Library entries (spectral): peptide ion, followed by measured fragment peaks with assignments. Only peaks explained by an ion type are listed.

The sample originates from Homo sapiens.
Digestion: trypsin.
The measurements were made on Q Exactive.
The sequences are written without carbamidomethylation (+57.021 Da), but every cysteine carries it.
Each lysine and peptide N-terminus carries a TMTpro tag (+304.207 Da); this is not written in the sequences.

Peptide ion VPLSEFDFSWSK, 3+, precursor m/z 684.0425
404.28 = 65 b1
451.32 = 38 y1
538.35 = 100 y2
614.42 = 13 b3
689.31 = 11 int. PLSEFD
724.43 = 31 y3
811.46 = 27 y4
830.49 = 30 b5
958.53 = 22 y5
1092.59 = 42 b7
Confidence: 99%

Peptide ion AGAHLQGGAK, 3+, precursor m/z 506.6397
305.21 = 15 tag ion
321.19 = 21 b4++
376.25 = 8 b1
433.27 = 7 b2
441.76 = 4 b6++
451.32 = 27 y1
476.32 = 9 a3
504.30 = 100 b3
522.36 = 7 y2
579.38 = 19 y3
613.37 = 12 a4
636.40 = 92 y4
641.37 = 48 b4
747.43 = 29 y5-NH3
764.46 = 30 y5
Confidence: 99%